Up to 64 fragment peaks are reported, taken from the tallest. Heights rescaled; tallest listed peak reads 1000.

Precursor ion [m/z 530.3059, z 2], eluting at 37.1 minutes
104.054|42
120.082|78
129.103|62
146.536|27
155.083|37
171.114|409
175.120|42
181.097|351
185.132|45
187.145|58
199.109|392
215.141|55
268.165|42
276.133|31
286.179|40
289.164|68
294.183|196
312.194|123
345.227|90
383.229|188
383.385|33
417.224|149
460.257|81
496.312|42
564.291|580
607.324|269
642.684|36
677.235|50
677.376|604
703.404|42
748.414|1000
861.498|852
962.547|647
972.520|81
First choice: PTLALFQGGR
Chance of being right: 0.99
Modifications: none
Chemical formula: C48H78N14O13
Share of listed intensity explained: 88%
Backbone bonds with an ion: 8 of 9
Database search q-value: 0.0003
Observed mass: 1058.597 Da
Residues whose order the peaks leave open: none
Peaks accounted for:
imm(F) 120.082
a2 171.114
y1 175.120
b2-H2O 181.097
TL-CO internal 187.145
b2 199.109
TL internal 215.141
TLA-H2O internal 268.165
FQ internal 276.133
TLA internal 286.179
y3 289.164
b3-H2O 294.183
b3 312.194
b4 383.229
y4 417.224
ALFQ internal 460.257
b5 496.312
y5 564.291
y6 677.376
y7 748.414
y8 861.498
y9 962.547

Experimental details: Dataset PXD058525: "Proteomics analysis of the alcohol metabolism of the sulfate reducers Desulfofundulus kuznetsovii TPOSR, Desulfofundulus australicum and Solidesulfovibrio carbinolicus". The sample: material: cells; genotype: wild type; treatment: electron donor: methanol; dose: 20 mM; medium: sulfate basal medium with cobalt and vitamin B12; time: mid-exponential phase. Protein cleavage by trypsin. Peptides were fragmented with HCD and the spectra were recorded on Orbitrap Exploris 480.